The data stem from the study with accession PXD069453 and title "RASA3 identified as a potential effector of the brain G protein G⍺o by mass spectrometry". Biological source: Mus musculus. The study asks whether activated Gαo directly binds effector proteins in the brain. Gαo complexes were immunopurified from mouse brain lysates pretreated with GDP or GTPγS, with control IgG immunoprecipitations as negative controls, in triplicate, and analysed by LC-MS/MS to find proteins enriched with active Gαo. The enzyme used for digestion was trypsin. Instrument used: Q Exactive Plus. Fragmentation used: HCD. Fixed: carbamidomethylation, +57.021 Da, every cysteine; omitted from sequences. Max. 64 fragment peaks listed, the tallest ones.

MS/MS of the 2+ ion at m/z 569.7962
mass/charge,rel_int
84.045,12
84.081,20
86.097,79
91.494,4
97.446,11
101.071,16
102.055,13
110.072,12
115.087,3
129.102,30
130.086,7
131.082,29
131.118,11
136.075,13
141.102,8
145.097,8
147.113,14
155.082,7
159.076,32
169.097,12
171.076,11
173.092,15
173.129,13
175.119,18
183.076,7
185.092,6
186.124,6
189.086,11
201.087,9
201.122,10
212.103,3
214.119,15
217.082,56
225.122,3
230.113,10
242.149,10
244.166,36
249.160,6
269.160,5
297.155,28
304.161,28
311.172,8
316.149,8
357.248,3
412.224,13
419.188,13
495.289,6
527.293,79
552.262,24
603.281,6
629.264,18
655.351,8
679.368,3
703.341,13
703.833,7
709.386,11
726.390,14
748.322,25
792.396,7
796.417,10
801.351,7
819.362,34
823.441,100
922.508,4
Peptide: TDVPAQPGPTR [0.99]
Formula: C48H79N15O17; Calculated monoisotopic mass: 1137.5778 Da; Precursor mass error: +0.0 ppm; Share of listed intensity explained: 34%; Bonds covered: 6 of 10; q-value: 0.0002; Species: Mus musculus; Residues whose order the peaks leave open: T1-D2, P7-T10
What each peak is: 175.119 is y(1) | 527.293 is y(5) | 655.351 is y(6) | 726.390 is y(7) | 823.441 is y(8) | 412.224 is y(8)++ | 922.508 is y(9) | 217.082 is b(2) | 316.149 is b(3) | 189.086 is a(2) | 297.155 is PAQ internal | 84.045 is imm(Q-NH3) | 101.071 is imm(Q)